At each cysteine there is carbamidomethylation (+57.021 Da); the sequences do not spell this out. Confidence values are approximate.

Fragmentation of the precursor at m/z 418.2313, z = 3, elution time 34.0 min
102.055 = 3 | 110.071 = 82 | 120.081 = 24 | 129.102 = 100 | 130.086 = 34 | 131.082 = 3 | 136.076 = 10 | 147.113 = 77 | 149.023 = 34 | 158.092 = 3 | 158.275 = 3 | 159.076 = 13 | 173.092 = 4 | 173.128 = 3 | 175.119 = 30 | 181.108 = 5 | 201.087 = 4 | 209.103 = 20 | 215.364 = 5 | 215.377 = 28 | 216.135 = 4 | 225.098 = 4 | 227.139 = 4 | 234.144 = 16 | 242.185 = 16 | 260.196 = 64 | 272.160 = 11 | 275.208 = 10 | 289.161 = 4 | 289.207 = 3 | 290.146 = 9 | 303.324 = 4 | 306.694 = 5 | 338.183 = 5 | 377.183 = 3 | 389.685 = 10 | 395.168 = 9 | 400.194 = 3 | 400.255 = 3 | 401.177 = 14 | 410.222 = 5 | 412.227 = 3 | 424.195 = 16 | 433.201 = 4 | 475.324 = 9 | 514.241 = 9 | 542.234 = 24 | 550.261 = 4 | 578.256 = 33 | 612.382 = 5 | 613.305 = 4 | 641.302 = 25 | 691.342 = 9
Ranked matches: {"HAEGFVHSIKK": 0.99}
Calculated mass: 1251.6724 Da
Backbone bonds with an ion: 8 of 10
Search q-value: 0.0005
Protein: Fumarate reductase iron-sulfur subunit (NAMH_1052, B9L9Z3)
Position in protein: 249-259
Annotation:
102.055 = 3 (imm(E)) | 110.071 = 82 (imm(H)) | 120.081 = 24 (imm(F)) | 129.102 = 100 (y1-H2O+) | 130.086 = 34 (y1-NH3+) | 131.082 = 3 (?) | 136.076 = 10 (?) | 147.113 = 77 (y1+) | 149.023 = 34 (?) | 158.092 = 3 (?) | 158.275 = 3 (?) | 159.076 = 13 (?) | 173.092 = 4 (internal AE-CO) | 173.128 = 3 (?) | 175.119 = 30 (?) | 181.108 = 5 (a2+) | 201.087 = 4 (internal AE) | 209.103 = 20 (b2+) | 215.364 = 5 (?) | 215.377 = 28 (?) | 216.135 = 4 (?) | 225.098 = 4 (internal HS) | 227.139 = 4 (?) | 234.144 = 16 (?) | 242.185 = 16 (internal IK) | 260.196 = 64 (?) | 272.160 = 11 (?) | 275.208 = 10 (y2+) | 289.161 = 4 (?) | 289.207 = 3 (?) | 290.146 = 9 (?) | 303.324 = 4 (?) | 306.694 = 5 (y5++) | 338.183 = 5 (internal HSI) | 377.183 = 3 (?) | 389.685 = 10 (b7++) | 395.168 = 9 (b4+) | 400.194 = 3 (?) | 400.255 = 3 (?) | 401.177 = 14 (?) | 410.222 = 5 (?) | 412.227 = 3 (p-H2O+++) | 424.195 = 16 (b8-H2O++) | 433.201 = 4 (b8++) | 475.324 = 9 (y4+) | 514.241 = 9 (a5+) | 542.234 = 24 (b5+) | 550.261 = 4 (?) | 578.256 = 33 (?) | 612.382 = 5 (y5+) | 613.305 = 4 (a6+) | 641.302 = 25 (b6+) | 691.342 = 9 (?)

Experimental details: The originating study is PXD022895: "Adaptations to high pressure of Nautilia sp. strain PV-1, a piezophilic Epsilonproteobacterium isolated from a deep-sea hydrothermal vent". The sample was taken from Nautilia sp. PV-1. Recorded for this sample: strain: PV-1; material: cells; genome: NZ_CP026530. Protease for the digest: trypsin. Note that the instrument was Q Exactive HF.